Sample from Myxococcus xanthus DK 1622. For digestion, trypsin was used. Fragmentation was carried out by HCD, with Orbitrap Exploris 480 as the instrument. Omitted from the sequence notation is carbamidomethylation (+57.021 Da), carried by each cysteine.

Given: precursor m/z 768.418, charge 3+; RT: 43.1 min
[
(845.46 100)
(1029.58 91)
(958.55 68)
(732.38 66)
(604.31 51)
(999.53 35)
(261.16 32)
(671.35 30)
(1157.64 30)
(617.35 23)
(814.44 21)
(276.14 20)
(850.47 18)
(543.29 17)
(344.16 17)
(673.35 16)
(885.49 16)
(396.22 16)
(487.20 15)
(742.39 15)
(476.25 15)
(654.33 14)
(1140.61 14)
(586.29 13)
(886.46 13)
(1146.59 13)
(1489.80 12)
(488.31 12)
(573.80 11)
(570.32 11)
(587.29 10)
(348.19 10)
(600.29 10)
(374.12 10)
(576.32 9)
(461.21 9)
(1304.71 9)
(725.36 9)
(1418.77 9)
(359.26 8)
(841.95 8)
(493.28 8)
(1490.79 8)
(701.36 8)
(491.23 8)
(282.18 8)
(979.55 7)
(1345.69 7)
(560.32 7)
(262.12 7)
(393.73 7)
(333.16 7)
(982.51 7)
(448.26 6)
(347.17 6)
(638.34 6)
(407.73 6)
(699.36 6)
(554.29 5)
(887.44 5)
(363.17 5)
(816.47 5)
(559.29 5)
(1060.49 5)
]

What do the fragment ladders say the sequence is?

Precursor: m/z 768.418; charge: 3+; neutral mass: 2302.232 Da.

y ladder, starting at 19.018 for water plus a proton, read from the C-terminus:
y? 359.26: +340.24 = an unassigned stretch
y? 488.31: +129.05 = E
y? 617.35: +129.04 = E
y? 732.38: +115.03 = D
y? 845.46: +113.08 = L/I
y? 958.55: +113.09 = L/I
y? 1029.58: +71.03 = A
y? 1157.64: +128.06 = Q
y? 1304.71: +147.07 = F
y? 1489.80: +185.09 = a gap that may be A + N, or G + Q (this step gives no order)
Difference between MH+ and the last y ion: 813.44 = an unassigned stretch

We read the b series from the N-terminus, starting from a proton (1.007):
b2 261.16: +260.15 = a gap that may be F + L/I (this step gives no order)
b3 348.19: +87.03 = S
b? 476.25: +128.06 = a gap that may be Q, or A + G (this step gives no order)
b? 604.31: +128.06 = Q
b? 701.36: +97.05 = P
b? 814.44: +113.08 = L/I
b? 885.49: +71.05 = A
b? 999.53: +114.04 = N
b? 1146.59: +147.06 = F
b? 1345.69: +199.10 = a gap that may be A + Q (this step gives no order)

These steps get as far as <gap 260.15>S<gap 128.06>QPLANFQALLDEE<gap 340.24>, leaving the gaps open. Each L may be isoleucine.

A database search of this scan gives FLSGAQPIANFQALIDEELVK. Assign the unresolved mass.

FL accounts for the 260.15 gap (calc. 260.152).
GA accounts for the 128.06 gap (calc. 128.059).
LVK accounts for the 340.24 gap (calc. 340.247).
Whole peptide: calculated 2302.221 Da, measured 2302.232.

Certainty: fairly high
Annotated peaks:
  359.26 y_3 +LVK
  488.31 y_4 +E
  617.35 y_5 +E
  732.38 y_6 +D
  845.46 y_7 +I
  958.55 y_8 +L
  1029.58 y_9 +A
  1157.64 y_10 +Q
  1304.71 y_11 +F
  1489.80 y_13 +AN
  850.47 y_15++ +PI
  261.16 b_2 +FL
  348.19 b_3 +S
  476.25 b_5 +GA
  604.31 b_6 +Q
  701.36 b_7 +P
  814.44 b_8 +I
  885.49 b_9 +A
  999.53 b_10 +N
  1146.59 b_11 +F
  1345.69 b_13 +QA
  1140.61 y_10-NH3
  570.32 y_10-H2O++
  841.95 y_15-NH3++
  587.29 b_6-NH3
  448.26 a_5
  576.32 a_6
  262.12 int NF
  276.14 int FQ
  282.18 int PIA
  333.16 int ANF
  344.16 int SGAQ
  347.17 int FQA
  374.12 int DEE
  396.22 int PIAN
  461.21 int ANFQ
  487.20 int IDEE
  543.29 int PIANF
  671.35 int PIANFQ